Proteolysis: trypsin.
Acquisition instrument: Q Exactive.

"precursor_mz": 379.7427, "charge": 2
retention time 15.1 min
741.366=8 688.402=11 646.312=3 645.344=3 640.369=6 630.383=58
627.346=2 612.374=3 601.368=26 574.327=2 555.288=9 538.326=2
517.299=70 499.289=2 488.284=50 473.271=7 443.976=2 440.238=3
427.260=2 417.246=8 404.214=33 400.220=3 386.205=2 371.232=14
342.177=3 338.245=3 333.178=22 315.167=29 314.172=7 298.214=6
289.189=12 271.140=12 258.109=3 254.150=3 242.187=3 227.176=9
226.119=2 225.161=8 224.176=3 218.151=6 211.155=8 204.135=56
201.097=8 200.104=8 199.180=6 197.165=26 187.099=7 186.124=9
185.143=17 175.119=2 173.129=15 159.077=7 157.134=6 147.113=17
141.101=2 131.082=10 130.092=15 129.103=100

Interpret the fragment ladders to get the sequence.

Since the precursor at m/z 379.7427 has charge 2+, its neutral mass is 757.471 Da.

The y-ion series, read from the C-terminus, with a start of 19.018 (water plus a proton):
y1 147.113: +128.095 = K
y2 204.135: +57.022 = G
y3 333.178: +129.043 = E
y4 404.214: +71.036 = A
y5 517.299: +113.085 = L/I
y6 630.383: +113.084 = L/I
Beyond the last y ion, up to the whole peptide (MH+): 128.10 = K

b series, read from the N-terminus, starting from a proton (1.007):
b2 242.187: +241.180 = a gap that may be K + L/I (this step gives no order)
b ion 612.374: +370.187 = a stretch of undetermined residues
Interval from the last b ion to the full peptide (MH+ less H2O): 128.09 = K

The matching peptide is KLLAEGK; 757.470 Da is its calculated mass. The steps do not tell L from I, so the letters chosen there are not shown by the ladders.

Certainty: 99%
Marked peaks: 147.113 -> y1 +K, 204.135 -> y2 +G, 333.178 -> y3 +E, 404.214 -> y4 +A, 517.299 -> y5 +L, 630.383 -> y6 +L, 242.187 -> b2 +KL, 612.374 -> b6, 129.103 -> y1-H2O, 186.124 -> y2-H2O, 315.167 -> y3-H2O, 386.205 -> y4-H2O, 499.289 -> y5-H2O, 224.176 -> b2-H2O, 225.161 -> b2-NH3, 338.245 -> b3-NH3, 538.326 -> b5-NH3, 371.232 -> precursor-NH3++, 199.180 -> int. LL-CO, 227.176 -> int. LL, 258.109 -> int. AEG, 298.214 -> int. LLA, 314.172 -> int. LAE